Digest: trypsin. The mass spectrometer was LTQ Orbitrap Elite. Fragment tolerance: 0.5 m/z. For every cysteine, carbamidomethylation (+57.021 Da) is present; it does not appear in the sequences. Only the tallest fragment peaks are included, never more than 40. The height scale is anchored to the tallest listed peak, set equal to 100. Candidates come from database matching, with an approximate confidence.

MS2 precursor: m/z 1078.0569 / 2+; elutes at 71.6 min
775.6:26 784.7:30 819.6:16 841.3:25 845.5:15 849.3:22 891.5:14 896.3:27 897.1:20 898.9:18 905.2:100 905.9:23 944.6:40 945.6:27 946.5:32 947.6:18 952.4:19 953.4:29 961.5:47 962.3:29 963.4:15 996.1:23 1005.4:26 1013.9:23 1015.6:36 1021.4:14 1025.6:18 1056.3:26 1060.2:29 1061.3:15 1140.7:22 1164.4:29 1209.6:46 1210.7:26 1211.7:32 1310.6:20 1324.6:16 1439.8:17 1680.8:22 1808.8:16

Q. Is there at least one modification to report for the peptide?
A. The answer is no.

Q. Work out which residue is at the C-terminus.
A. Residue: lysine (K).

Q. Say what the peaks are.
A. 946.5 -> y8, 1140.7 -> y10, 1211.7 -> y11, 898.9 -> y16 2+, 944.6 -> b8, 1015.6 -> b9, 1209.6 -> b11, 784.7 -> b14 2+, 1680.8 -> b15, 1808.8 -> b16, 905.2 -> b16 2+, 961.5 -> b17 2+, 845.5 -> b7 or y7, 1310.6 -> b12 or y12, 1439.8 -> b13 or y13, 945.6 -> b8 isotope, 947.6 -> y8 isotope, 1210.7 -> b11 isotope

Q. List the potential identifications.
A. TEELSREVAGHTEQLQISK (confident)

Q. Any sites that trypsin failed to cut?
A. 1 left uncut: after R6.

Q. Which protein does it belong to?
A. Keratin, type I cytoskeletal 19 (KRT14, A0A8I3NXE8), residues 369 to 387.

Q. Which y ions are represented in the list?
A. y8, y10, y11 and y16.